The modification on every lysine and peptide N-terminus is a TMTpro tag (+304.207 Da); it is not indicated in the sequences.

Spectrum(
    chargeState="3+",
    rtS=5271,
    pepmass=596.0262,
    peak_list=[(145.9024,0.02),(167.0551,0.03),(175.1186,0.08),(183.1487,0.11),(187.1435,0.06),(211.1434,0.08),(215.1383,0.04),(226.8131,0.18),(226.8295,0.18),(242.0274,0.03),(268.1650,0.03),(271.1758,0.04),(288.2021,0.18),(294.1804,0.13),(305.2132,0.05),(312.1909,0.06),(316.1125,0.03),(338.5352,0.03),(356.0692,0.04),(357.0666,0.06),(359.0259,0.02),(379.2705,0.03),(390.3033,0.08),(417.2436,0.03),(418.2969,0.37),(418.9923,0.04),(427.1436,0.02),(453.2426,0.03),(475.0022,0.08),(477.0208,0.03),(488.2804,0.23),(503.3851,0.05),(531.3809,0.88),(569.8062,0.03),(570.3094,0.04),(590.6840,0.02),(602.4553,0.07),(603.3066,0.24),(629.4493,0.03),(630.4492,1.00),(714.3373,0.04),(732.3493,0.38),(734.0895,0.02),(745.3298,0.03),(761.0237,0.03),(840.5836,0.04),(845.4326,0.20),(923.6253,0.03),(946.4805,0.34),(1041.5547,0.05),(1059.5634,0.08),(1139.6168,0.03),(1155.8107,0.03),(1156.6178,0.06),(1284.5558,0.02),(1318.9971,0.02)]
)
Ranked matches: {"ILVPLTIEDAQ(deam)IR": "99%"}
Formula: C75[13C]7H141N17[15N]2O24 | Matched intensity: 83% | Backbone bonds with an ion: 12 of 12 | Stretches of unproven order: none
Annotated peaks: 630.4492 b3, 531.3809 b2, 732.3493 y6, 418.2969 b1, 946.4805 y8, 603.3066 y5, 488.2804 y4, 845.4326 y7, 288.2021 y2, 294.1804 PLT-H2O internal, 183.1487 PL-CO internal, 1059.5634 y9, 390.3033 a1, 175.1186 y1, 211.1434 PL internal, 602.4553 a3, 187.1435 LT-CO internal, 312.1909 PLT internal, 1156.6178 y10, 305.2132 tag ion, 503.3851 a2, 1041.5547 y9-H2O, 840.5836 b5, 271.1758 y2-NH3, 570.3094 y10-H2O++ iso1, 215.1383 LT internal, 714.3373 y6-H2O, 417.2436 y3, 569.8062 y10-H2O++, 923.6253 b6-H2O, 316.1125 EDA internal

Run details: Digestion enzyme: trypsin. The experiment used Orbitrap Fusion Lumos as its mass spectrometer.